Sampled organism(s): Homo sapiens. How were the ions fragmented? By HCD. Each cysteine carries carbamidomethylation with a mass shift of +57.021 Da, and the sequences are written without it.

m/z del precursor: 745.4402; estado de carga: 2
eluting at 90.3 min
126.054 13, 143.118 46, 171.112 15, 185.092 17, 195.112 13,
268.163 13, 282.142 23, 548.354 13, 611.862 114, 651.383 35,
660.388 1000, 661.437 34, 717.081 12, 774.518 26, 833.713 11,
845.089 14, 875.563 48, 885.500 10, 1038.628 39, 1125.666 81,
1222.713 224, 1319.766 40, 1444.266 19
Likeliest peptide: GLPPSYTIILLFR - secure, 99%
Modified residues: none
Molecular formula: C73H116N16O17
Calculated mass: 1488.8704 Da
Precursor mass error: -3.1 ppm
Protein: Collagen alpha-1(XII) chain (COL12A1, Q99715)
Position in protein: 2572-2584
Protein's organism: Homo sapiens
Annotated peaks: 660.388 = y11^2, 1222.713 = y10, 611.862 = y10^2, 1125.666 = y9, 875.563 = y7, 143.118 = a2, 1319.766 = y11, 1038.628 = y8, 651.383 = y11-H2O^2, 661.437 = y5, 774.518 = y6, 282.142 = internal PPS, 185.092 = internal PS, 171.112 = b2, 195.112 = internal PP, 268.163 = b3, 548.354 = y4